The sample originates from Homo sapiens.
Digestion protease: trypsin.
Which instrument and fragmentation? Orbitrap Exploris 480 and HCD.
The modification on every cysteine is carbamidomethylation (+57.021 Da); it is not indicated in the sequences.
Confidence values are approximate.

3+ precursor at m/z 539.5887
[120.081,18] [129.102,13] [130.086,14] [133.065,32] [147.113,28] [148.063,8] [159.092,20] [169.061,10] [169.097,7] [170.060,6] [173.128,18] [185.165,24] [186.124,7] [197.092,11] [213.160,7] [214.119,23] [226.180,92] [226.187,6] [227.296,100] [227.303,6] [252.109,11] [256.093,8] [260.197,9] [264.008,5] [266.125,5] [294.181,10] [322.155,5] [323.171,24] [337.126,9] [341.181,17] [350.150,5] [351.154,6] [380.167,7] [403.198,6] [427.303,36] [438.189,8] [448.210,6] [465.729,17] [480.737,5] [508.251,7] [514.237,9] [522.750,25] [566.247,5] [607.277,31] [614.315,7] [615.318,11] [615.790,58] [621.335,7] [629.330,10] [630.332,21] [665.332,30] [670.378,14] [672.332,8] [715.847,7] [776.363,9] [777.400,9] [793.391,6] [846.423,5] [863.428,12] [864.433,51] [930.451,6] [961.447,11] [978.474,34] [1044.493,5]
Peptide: unassigned